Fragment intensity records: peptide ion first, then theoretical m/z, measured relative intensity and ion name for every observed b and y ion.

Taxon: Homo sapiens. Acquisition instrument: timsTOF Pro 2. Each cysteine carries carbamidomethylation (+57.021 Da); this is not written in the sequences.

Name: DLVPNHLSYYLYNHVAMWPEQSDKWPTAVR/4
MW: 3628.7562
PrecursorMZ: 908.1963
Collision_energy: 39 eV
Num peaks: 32
229.118 70 b2
328.187 51 b3
425.239 15 b4
429.253 100 y7^2
446.272 41 y4
486.767 92 y8^2
530.283 16 y9^2
543.325 24 y5
594.312 66 y10^2
658.833 53 y11^2
676.341 20 b6
707.360 55 y12^2
729.404 31 y6
796.891 67 b13^2
857.499 22 y7
865.420 40 b14^2
865.920 49 y14^2
901.438 41 y15^2
914.954 56 b15^2
950.473 24 b16^2
950.972 69 y16^2
972.526 14 y8
1015.993 20 b17^2
1059.558 26 y9
1076.523 53 y18^2
1109.033 83 b18^2
1187.617 11 y10
1214.597 55 y20^2
1286.110 59 b21^2
1315.668 39 b11
1413.712 24 y12
1592.774 13 b13

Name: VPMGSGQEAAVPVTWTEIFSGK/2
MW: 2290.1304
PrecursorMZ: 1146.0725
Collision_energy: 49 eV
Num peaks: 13
438.235 100 y4
529.244 23 b6
551.319 65 y5
680.361 43 y6
781.409 46 y7
786.345 40 b8
857.382 81 b9
928.419 52 b10
967.488 50 y8
1027.488 10 b11
1068.536 26 y9
1264.657 35 y11
1434.763 21 y13

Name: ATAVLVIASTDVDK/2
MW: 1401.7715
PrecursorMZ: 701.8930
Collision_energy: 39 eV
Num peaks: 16
343.198 73 b4
361.208 66 y3
456.282 53 b5
476.235 27 y4
555.350 54 b6
577.283 49 y5
664.315 100 y6
735.352 17 y7
739.471 59 b8
826.503 37 b9
848.436 99 y8
947.504 66 y9
1060.589 54 y10
1141.646 17 b12
1159.657 44 y11
1230.694 19 y12

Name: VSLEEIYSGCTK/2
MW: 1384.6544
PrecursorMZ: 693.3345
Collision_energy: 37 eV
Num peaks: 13
248.160 57 y2
408.191 74 y3
429.234 39 b4
465.213 51 y4
552.245 62 y5
558.277 19 b5
671.361 44 b6
715.308 42 y6
828.392 100 y7
957.435 79 y8
1086.477 26 y9
1199.561 31 y10
1286.593 54 y11

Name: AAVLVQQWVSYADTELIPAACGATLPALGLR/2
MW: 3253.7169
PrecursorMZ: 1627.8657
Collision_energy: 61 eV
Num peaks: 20
242.150 67 b3
345.224 98 y3
454.302 62 b5
582.361 50 b6
626.398 65 y6
710.420 66 b7
739.482 79 y7
840.530 48 y8
896.499 47 b8
968.589 54 y10
995.567 84 b9
1082.599 10 b10
1128.619 79 y11
1199.656 25 y12
1245.663 100 b11
1316.700 33 b12
1367.746 96 y14
1480.830 53 y15
1532.774 8 b14
1593.915 18 y16

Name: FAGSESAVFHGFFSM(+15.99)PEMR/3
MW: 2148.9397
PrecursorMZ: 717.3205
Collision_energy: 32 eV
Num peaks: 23
457.199 40 y7^2
492.209 40 b5
532.255 51 y4
559.244 78 y9^2
579.241 100 b6
619.285 7 b12^2
627.773 43 y10^2
650.278 74 b7
679.290 60 y5
701.308 80 y11^2
749.346 62 b8
766.322 37 y6
809.853 48 b15^2
829.876 54 y14^2
894.398 94 y15^2
896.415 57 b9
913.391 48 y7
937.914 57 y16^2
966.424 92 y17^2
1001.943 73 y18^2
1060.459 50 y8
1237.564 7 b12
1254.539 19 y10

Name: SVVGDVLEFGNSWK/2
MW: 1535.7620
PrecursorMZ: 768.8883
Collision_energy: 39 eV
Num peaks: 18
286.176 28 b3
333.192 54 y2
343.198 28 b4
420.224 39 y3
458.225 33 b5
534.267 48 y4
557.293 35 b6
591.289 69 y5
738.357 100 y6
799.420 34 b8
867.400 69 y7
980.484 31 y8
1079.552 16 y9
1117.552 29 b11
1194.579 20 y10
1204.584 17 b12
1251.600 23 y11
1350.669 27 y12

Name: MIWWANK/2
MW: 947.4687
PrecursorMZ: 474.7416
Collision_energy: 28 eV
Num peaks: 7
261.156 61 y2
332.193 37 y3
431.211 33 b3
518.272 55 y4
688.328 22 b5
704.352 100 y5
817.436 62 y6

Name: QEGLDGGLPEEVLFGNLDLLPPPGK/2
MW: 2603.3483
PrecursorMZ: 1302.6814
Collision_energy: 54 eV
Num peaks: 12
301.187 58 y3
398.240 83 y4
495.293 100 y5
657.284 60 b7
770.368 65 b8
836.488 26 y8
996.463 70 b10
1063.615 42 y10
1120.636 38 y11
1125.506 7 b11
1267.704 33 y12
1337.658 56 b13